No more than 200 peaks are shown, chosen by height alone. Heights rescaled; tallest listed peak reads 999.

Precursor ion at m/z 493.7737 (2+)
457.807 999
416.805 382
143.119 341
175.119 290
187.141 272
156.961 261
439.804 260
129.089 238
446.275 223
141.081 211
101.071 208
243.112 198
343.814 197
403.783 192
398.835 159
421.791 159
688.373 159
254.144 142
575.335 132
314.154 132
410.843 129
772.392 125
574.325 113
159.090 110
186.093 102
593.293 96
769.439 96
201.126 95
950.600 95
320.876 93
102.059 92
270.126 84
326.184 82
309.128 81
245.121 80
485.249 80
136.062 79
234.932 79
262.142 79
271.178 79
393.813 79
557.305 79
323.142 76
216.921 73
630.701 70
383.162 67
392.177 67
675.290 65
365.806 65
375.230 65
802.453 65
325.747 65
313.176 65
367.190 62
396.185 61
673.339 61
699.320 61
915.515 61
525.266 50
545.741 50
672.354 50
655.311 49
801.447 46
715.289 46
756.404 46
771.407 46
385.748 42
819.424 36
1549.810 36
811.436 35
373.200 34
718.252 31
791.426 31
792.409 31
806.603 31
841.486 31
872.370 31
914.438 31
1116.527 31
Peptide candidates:
  AGGLNQALSR: 99%
Modifications: none; Theoretical neutral mass: 985.5305 Da; Matched intensity: 16%; Bonds covered: 7 of 9; Protein match: Hydrolase (cgR_1123, A0AB72V9Z7); Observed mass: 985.533 Da
Fragment ions: a2 = 101.07, y1 = 175.12, y2-NH3 = 245.12, y3 = 375.23, b5-NH3 = 396.19, y4 = 446.28, parent-NH3^2 = 485.25, y5-NH3 = 557.31, y5 = 574.33, y6 = 688.37, y7 = 801.45, y9 = 915.52

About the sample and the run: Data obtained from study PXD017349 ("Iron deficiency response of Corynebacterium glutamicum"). Source species: Corynebacterium glutamicum ATCC 13032. Conditions of this sample: strain: ATCC 13032; genotype: wild type; material: cells; medium: glucose minimal medium; time: late exponential phase; treatment: regular iron; dose: 36 µM iron. The protease here was trypsin. MS/MS acquired on TripleTOF 6600.